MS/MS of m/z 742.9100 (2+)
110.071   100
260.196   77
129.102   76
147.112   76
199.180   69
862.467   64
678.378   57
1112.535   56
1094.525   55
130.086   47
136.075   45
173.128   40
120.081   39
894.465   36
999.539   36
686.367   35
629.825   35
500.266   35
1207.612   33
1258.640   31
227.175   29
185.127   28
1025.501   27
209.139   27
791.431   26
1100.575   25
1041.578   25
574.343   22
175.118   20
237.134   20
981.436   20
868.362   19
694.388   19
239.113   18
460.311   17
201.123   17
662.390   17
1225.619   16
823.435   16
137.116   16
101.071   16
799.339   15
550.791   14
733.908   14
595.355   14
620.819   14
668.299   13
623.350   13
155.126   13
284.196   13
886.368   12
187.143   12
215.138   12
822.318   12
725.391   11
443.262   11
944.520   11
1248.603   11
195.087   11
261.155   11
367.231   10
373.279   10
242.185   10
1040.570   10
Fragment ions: 110.071 = imm. H, 260.196 = y2, 129.102 = y1-18, 147.112 = y1, 199.180 = a2, 862.467 = y8, 1112.535 = b11, 1094.525 = b11-18, 130.086 = y1-17, 173.128 = int SI-28, 894.465 = b9, 686.367 = y13^2, 629.825 = y12^2, 500.266 = y9^2, 1207.612 = b12-18, 1258.640 = y12, 227.175 = b2, 1025.501 = b10, 791.431 = y7, 1100.575 = y10, 694.388 = b7, 239.113 = int TH, 460.311 = y4, 201.123 = int SI, 662.390 = y6, 1225.619 = b12, 823.435 = b8, 550.791 = y10^2, 733.908 = parent-18^2, 595.355 = a6, 620.819 = y12-18^2, 623.350 = b6, 284.196 = b3, 367.231 = b4-18, 373.279 = y3, 242.185 = y2-18
Hits: {"LLGTTHAEAMSILK": 0.99}
Modified residues: none
Elemental formula: C65H113N17O20S
Mass error: -0.9 ppm
Bonds covered: 13 of 13
Source protein: Glutamate receptor-interacting protein 1 (GRIP1, Q9Y3R0)
Protein positions: 211-224
Organism: Homo sapiens
Residues whose order the peaks leave open: none

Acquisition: The sample under study is from Homo sapiens. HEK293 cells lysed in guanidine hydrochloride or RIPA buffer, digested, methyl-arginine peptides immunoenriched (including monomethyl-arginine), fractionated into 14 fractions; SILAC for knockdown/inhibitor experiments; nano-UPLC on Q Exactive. Sample details: strain: HEK293; material: cells; extract: total proteome; method: SILAC labelling; fraction: 14. Digestion: trypsin. Peptide fragmentation: HCD.